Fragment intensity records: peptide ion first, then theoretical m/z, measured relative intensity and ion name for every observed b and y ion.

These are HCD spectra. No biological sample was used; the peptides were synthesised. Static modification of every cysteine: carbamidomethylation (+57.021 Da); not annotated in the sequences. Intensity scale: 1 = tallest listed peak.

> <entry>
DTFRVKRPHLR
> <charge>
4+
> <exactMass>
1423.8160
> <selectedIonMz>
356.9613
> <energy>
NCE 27
m/z,Intensität,Zuordnung
175.119,0.04,y1
217.082,0.02,b2
288.203,0.02,y2
339.712,0.02,y5^2
354.565,0.07,y8^3
403.588,1.00,y9^3
403.759,0.05,y6^2
437.270,0.56,y10^3
453.293,0.06,y7^2
522.315,0.04,y4

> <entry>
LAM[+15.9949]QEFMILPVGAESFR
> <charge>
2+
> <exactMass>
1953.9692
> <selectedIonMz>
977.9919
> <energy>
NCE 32
m/z,Intensität,Zuordnung
175.119,0.07,y1
185.128,0.05,b2
322.187,0.02,y2
332.164,0.10,b3
409.219,0.10,y3
460.222,0.06,b4
538.262,0.05,y4
589.265,0.09,b5
609.299,0.03,y5
666.321,0.13,y6
736.333,0.07,b6
765.389,0.03,y7
862.442,1.00,y8
867.374,0.08,b7
975.526,0.50,y9
980.458,0.05,b8
1088.610,0.27,y10
1219.650,0.23,y11
1366.719,0.23,y12
1495.761,0.08,y13
1623.820,0.05,y14

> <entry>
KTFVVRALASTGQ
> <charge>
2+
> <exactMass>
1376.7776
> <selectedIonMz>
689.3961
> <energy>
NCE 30
m/z,Intensität,Zuordnung
147.076,1.00,y1
204.098,0.88,y2
230.150,0.27,b2
305.146,0.42,y3
377.218,0.08,b3
392.178,0.31,y4
458.292,0.08,b8^2
463.215,0.27,y5
476.287,0.12,b4
493.811,0.12,b9^2
537.327,0.15,b10^2
575.355,0.08,b5
587.851,0.23,b11^2
616.362,0.23,b12^2
731.456,0.12,b6
802.493,0.08,b7
803.437,0.31,y8
902.505,0.46,y9
915.577,0.42,b8
986.615,0.50,b9
1001.574,0.35,y10
1073.647,0.27,b10
1148.642,0.85,y11
1174.694,0.23,b11
1231.716,0.46,b12
1249.690,0.81,y12

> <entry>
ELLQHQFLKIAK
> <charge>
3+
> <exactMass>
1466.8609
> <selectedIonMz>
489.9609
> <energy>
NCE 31
m/z,Intensität,Zuordnung
147.113,0.30,y1
218.150,0.44,y2
230.168,0.02,y4^2
243.134,0.20,b2
286.710,0.02,y5^2
331.234,0.26,y3
360.244,0.05,y6^2
424.274,0.05,y7^2
459.329,0.29,y4
492.803,1.00,y8^2
556.832,0.20,y9^2
572.413,0.21,y5
613.374,0.72,y10^2
621.336,0.02,b5
661.385,0.07,b11^2
669.916,0.09,y11^2
719.481,0.29,y6
847.540,0.28,y7
984.599,0.20,y8

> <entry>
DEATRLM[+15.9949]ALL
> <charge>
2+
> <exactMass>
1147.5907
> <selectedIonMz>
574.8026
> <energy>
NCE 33
m/z,Intensität,Zuordnung
132.102,0.40,y1
245.077,1.00,b2
245.186,0.35,y2
316.114,0.15,b3
316.223,0.02,y3
343.677,0.05,b6^2
417.195,0.46,b7^2
417.249,0.02,y7^2
452.713,0.47,b8^2
463.258,0.19,y4
509.255,0.03,b9^2
573.263,0.14,b5
686.347,0.12,b6
732.444,0.05,y6
904.419,0.86,b8
1017.503,0.22,b9

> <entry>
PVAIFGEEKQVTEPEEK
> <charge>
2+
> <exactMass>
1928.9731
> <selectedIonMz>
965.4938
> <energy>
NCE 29
m/z,Intensität,Zuordnung
147.113,0.05,y1
197.128,0.24,b2
268.166,0.81,b3
276.155,0.21,y2
381.250,0.34,b4
405.198,0.03,y3
502.251,1.00,y4
528.318,0.14,b5
585.340,0.03,b6
631.293,0.07,y5
701.838,0.04,y12^2
714.382,0.07,b7
714.872,0.01,b13^2
732.341,0.23,y6
775.373,0.09,y13^2
827.920,0.02,b15^2
831.409,0.10,y7
831.915,0.12,y14^2
843.425,0.09,b8
867.433,0.33,y15^2
892.441,0.03,b16^2
916.967,0.06,y16^2
959.468,0.12,y8
971.520,0.06,b9
1087.563,0.11,y9
1099.578,0.09,b10
1198.647,0.13,b11
1216.606,0.10,y10
1299.694,0.06,b12
1345.648,0.05,y11
1402.670,0.31,y12
1428.737,0.27,b13
1549.738,0.39,y13
1654.832,0.03,b15
1662.822,0.06,y14
1733.859,0.05,y15